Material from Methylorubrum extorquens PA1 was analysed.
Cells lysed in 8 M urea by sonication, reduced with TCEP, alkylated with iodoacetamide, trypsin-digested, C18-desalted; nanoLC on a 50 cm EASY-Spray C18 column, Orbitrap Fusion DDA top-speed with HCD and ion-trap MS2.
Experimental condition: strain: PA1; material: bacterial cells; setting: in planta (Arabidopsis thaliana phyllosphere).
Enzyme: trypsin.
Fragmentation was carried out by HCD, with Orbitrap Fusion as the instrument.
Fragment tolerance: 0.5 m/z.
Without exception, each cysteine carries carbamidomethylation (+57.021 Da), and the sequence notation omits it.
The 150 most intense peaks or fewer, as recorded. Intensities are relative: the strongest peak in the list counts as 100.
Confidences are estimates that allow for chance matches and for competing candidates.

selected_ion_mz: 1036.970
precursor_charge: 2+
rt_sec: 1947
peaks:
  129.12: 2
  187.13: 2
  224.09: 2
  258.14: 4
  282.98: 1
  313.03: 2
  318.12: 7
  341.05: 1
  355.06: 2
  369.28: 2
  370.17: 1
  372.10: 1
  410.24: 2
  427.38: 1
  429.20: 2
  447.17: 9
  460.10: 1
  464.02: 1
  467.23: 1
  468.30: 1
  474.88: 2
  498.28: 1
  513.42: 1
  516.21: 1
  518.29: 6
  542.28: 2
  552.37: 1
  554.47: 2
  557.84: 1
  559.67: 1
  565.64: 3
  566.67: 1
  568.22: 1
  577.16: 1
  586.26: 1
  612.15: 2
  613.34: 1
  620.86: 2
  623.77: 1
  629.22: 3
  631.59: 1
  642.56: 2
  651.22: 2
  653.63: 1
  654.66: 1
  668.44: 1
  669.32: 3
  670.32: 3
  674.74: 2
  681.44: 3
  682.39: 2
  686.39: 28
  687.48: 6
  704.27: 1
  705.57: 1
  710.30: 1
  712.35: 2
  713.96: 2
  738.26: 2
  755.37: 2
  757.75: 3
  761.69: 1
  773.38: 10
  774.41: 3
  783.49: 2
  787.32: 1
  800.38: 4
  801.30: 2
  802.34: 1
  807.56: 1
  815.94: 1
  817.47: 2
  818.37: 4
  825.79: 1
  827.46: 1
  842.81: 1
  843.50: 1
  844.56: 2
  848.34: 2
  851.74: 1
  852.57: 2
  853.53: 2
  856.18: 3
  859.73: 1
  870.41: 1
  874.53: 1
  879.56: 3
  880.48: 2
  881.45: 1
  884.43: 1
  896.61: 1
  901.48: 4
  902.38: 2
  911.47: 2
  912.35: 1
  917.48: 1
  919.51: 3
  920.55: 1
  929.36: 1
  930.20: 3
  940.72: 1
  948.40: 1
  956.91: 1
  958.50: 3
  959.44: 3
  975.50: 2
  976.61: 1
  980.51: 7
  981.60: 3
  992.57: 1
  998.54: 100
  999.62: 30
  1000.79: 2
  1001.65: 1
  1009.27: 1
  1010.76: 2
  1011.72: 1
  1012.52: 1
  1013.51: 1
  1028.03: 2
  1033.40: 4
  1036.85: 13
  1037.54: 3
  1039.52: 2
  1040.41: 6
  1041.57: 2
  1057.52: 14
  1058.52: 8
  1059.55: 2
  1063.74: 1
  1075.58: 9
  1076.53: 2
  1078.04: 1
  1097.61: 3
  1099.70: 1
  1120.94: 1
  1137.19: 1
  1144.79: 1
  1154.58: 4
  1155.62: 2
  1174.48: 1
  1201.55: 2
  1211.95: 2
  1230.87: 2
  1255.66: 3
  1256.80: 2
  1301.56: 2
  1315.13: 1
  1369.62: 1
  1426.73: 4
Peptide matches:
* AGEMGGGSGNTGVPGASPAAEGNK [0.99]
Theoretical neutral mass: 2071.9229 Da
Precursor neutral mass: 2071.925 Da
Annotated peaks: y3+ at 318.12, y4+ at 447.17, y5+ at 518.29, y7+ at 686.39, y8+ at 773.38, y10+ at 901.48, y11+ at 998.54, y12+ at 1097.61, y14+ at 1255.66, y16+ at 1426.73, b3+ at 258.14, b10+ at 818.37, b11+ at 919.51, b13+ at 1075.58, y7-NH3+ at 669.32, y8-H2O+ at 755.37, y11-H2O+ at 980.51, b8-H2O+ at 629.22, b10-H2O+ at 800.38, b12-H2O+ at 958.50, b12-NH3+ at 959.44, b13-H2O+ at 1057.52, a15+ at 1201.55, y7+ 13C at 687.48, y8+ 13C at 774.41, b11+ 13C at 920.55, y11-H2O+ 13C at 981.60, y11+ 13C at 999.62, b13+ 13C at 1076.53, y14+ 13C at 1256.80